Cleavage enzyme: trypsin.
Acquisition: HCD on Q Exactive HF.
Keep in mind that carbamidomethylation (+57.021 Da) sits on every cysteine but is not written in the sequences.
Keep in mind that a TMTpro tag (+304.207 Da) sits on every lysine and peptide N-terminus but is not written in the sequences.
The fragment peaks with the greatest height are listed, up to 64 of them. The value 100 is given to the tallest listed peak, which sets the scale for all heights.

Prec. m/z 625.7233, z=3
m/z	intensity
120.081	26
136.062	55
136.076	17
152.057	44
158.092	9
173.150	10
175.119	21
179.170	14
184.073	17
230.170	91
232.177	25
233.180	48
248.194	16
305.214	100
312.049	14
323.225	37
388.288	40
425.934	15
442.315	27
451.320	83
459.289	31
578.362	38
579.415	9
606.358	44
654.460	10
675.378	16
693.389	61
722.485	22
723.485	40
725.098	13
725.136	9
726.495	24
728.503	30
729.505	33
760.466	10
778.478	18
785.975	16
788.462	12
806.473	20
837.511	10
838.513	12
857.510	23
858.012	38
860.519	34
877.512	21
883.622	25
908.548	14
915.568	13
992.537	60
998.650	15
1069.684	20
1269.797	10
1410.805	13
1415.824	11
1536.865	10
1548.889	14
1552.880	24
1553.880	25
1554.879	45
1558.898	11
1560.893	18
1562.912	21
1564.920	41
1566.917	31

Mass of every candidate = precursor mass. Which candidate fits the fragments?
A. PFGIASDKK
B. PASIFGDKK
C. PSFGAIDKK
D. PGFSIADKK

Answer D: PGFSIADKK. A count of matched b and y ions gives 8 for A, 6 for B, 7 for C and 12 for D.

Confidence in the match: very high, 99%
Annotated peaks: 120.081 = Imm-F; 305.214 = tag ion; 442.315 = y2(2+); 451.320 = y1; 459.289 = b2; 578.362 = a3; 606.358 = b3; 675.378 = b4-18; 693.389 = b4; 778.478 = a5; 788.462 = b5-18; 806.473 = b5; 877.512 = b6; 883.622 = y2; 992.537 = b7; 998.650 = y3; 1069.684 = y4; 1269.797 = y6